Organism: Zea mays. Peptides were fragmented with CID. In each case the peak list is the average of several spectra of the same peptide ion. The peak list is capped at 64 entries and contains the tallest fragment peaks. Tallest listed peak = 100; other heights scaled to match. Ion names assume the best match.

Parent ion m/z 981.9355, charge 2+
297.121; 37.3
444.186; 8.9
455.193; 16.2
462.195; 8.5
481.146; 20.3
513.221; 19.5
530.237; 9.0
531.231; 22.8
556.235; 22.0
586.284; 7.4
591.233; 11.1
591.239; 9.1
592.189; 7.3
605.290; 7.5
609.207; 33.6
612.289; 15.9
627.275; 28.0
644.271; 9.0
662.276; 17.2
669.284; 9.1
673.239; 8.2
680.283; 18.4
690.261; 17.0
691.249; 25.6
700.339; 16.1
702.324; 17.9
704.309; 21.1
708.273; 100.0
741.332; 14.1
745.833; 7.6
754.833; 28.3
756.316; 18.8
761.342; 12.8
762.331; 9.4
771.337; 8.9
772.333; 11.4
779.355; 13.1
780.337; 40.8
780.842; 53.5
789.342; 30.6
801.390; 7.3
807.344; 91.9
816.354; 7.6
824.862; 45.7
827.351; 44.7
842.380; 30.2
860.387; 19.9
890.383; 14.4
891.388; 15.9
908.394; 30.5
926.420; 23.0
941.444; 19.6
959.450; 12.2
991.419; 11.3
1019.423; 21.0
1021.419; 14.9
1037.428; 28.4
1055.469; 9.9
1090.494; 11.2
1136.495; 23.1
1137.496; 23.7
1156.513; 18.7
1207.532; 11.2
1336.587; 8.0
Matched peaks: 297.121 y2 +MF, 455.193 y4 +SA, 556.235 y5 +T, 627.275 y6 +A, 756.316 y7 +E, 827.351 y8 +A, 926.420 y9 +V, 1055.469 y10 +E, 1156.513 y11 +T, 481.146 b4, 609.207 b5 +Q, 708.273 b6 +V, 807.344 b7 +V, 908.394 b8 +T, 1037.428 b9 +E, 1136.495 b10 +V, 1207.532 b11 +A, 1336.587 b12 +E, 592.189 b5-17, 690.261 b6-18, 691.249 b6-17, 789.342 b7-18, 890.383 b8-18, 1019.423 b9-18, 680.283 a6, 779.355 a7, 891.388 b8-18 13C, 1137.496 b10 13C
Candidates, best first:
  SDYDQVVTEVAEATSAMF, probability 0.99
Mods: none; Calculated monoisotopic mass: 1961.8564 Da; Share of listed intensity explained: 56%; Bonds covered: 12 of 17; Order not shown by the fragments: S1-D4, S15-A16, M17-F18